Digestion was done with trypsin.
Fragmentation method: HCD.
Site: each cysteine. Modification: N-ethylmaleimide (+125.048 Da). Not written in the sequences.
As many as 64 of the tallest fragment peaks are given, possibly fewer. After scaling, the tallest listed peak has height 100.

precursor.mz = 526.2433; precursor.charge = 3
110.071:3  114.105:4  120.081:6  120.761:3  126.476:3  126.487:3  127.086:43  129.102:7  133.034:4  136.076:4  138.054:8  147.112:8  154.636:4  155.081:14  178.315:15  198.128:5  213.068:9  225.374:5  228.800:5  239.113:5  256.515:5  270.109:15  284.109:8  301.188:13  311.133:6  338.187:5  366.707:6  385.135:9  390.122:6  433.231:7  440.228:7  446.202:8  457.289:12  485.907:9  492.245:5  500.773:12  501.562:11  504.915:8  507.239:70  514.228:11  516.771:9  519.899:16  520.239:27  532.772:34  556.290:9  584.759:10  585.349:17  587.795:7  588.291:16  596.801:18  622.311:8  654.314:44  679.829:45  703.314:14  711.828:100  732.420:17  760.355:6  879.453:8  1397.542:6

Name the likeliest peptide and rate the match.
GPDDQGQM[Oxidation]FQRPGK 0.99

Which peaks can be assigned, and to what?
y12++ = 711.828; y13+++ = 507.239; y12-CH4SO++ = 679.829; y11++ = 654.314; a2+ = 127.086; y9++ = 532.772; prec-H2O+++ = 520.239; y10++ = 596.801; y5+ = 585.349; y6+ = 732.420; y10-NH3++ = 588.291; b3+ = 270.109; y12-NH3++ = 703.314; b2+ = 155.081; y3+ = 301.188; y4+ = 457.289; y9-CH4SO++ = 500.773; b4+ = 385.135; y11-CH4SO++ = 622.311; y1+ = 147.112; y7+ = 879.453; prec-CH4SO+++ = 504.915; y1-H2O+ = 129.102; y7++ = 440.228; imm F = 120.081; y13++ = 760.355